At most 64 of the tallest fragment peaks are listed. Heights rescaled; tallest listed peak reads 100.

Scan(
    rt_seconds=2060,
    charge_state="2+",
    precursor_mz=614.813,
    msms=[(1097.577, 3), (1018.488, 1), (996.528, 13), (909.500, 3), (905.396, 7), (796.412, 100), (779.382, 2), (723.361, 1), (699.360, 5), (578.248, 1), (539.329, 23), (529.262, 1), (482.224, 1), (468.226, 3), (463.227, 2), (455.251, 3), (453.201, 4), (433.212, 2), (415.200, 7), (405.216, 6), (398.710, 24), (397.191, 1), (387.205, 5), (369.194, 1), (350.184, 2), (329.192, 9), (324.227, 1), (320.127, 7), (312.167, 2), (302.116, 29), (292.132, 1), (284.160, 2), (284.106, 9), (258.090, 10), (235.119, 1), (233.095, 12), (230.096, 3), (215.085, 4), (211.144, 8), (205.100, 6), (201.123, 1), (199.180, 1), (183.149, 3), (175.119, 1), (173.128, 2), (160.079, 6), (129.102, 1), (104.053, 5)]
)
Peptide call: MTSLPC[Carbamidomethyl]PLPGR, high
Modified residues: carbamidomethylation on C6 | Formula: C52H89N15O15S2 | Monoisotopic mass: 1227.6104 Da | Share of listed intensity explained: 86% | Cleavages seen: 8 of 10 | Measured neutral mass: 1227.611 Da | Residues the ladder does not order: P7-L8, P9-G10
Matched peaks:
* 175.119 = y(1) +R
* 329.192 = y(3) +PG
* 539.329 = y(5) +PL
* 699.360 = y(6) +C[Carbamidomethyl]
* 350.184 = y(6)^2
* 796.412 = y(7) +P
* 398.710 = y(7)^2
* 909.500 = y(8) +L
* 455.251 = y(8)^2
* 996.528 = y(9) +S
* 1097.577 = y(10) +T
* 233.095 = b(2) +MT
* 320.127 = b(3) +S
* 433.212 = b(4) +L
* 312.167 = y(3)-17
* 779.382 = y(7)-17
* 215.085 = b(2)-18
* 302.116 = b(3)-18
* 415.200 = b(4)-18
* 205.100 = a(2)
* 292.132 = a(3)
* 405.216 = a(4)
* 173.128 = internal SL-28
* 183.149 = internal LP-28
* 201.123 = internal SL
* 211.144 = internal LP
* 230.096 = internal PC[Carbamidomethyl]-28
* 258.090 = internal PC[Carbamidomethyl]
* 468.226 = internal LPC[Carbamidomethyl]P
* 104.053 = M immonium

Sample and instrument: Which instrument and fragmentation? Orbitrap Fusion ETD and HCD. Sample: chemically synthesised peptides.